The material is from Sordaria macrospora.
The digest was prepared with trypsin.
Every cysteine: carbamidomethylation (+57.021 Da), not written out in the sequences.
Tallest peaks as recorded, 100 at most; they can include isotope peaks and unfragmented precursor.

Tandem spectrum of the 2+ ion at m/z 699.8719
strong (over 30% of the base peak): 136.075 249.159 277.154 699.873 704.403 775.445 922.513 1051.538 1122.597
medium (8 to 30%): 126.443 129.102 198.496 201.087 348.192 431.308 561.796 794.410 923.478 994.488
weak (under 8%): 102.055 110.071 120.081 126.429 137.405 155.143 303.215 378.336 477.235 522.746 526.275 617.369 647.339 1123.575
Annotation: y2 +RK 303.215; y3 +K 431.308; y5 +GE 617.369; y6 +S 704.403; y7 +A 775.445; y8 +F 922.513; y9 +E 1051.538; y9^2 526.275; y10 +A 1122.597; y10^2 561.796; b2 +YL 277.154; b3 +A 348.192; b4 +E 477.235; y1-18 129.102; a2 249.159; precursor^2 699.873; internal AE 201.087; immonium E 102.055; immonium F 120.081; immonium Y 136.075
Leading candidate: YLAEFASGEKRK
Certainty: confident, 99%
Other possibilities: none in contention
Molecular formula: C63H99N17O19 | Monoisotopic mass: 1397.7303 Da | Precursor mass error: -0.8 ppm | Matched intensity: 88% | From protein: 14-3-3 domain-containing protein (SMACR_04577, A0A8S9A2I6) | Protein positions: 111-122 | Organism: Sordaria macrospora | Order not fixed by the main ion series: Y1-L2, G8-E9, R11-K12